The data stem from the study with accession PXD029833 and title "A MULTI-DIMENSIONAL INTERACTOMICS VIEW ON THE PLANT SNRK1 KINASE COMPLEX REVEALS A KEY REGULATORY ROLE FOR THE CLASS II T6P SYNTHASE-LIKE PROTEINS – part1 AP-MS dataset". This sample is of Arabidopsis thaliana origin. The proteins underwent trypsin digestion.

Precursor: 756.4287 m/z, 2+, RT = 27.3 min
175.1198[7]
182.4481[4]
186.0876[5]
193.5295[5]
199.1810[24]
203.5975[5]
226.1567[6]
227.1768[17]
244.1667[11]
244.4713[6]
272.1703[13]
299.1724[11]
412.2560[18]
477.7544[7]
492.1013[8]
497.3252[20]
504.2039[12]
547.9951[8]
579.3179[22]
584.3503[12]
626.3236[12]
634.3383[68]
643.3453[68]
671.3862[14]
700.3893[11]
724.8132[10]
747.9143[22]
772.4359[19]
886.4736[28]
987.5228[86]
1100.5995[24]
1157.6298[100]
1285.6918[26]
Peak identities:
y1 +R	175.12
y2 +P	272.17
y4 +PK	497.33
y5 +S	584.35
y6 +S	671.39
y7 +T	772.44
y8 +N	886.47
y9 +T	987.52
y10 +L	1100.60
y11 +G	1157.63
y11++	579.32
y12 +Q	1285.69
y12++	643.35
b2 +LL	227.18
b4 +QG	412.26
y12-H2O++	634.34
a2	199.18
precursor-NH3++	747.91
internal QG	186.09
internal PK	226.16
internal LQG	299.17
Ranked matches:
- LLQGLTNTSSPKPR (very high)
Modifications: none; Molecular formula: C65H114N20O21; Monoisotopic mass: 1510.8467 Da; Precursor error: -2.6 ppm; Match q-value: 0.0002; Observed mass: 1510.843 Da; Order taken from the database: P11-K12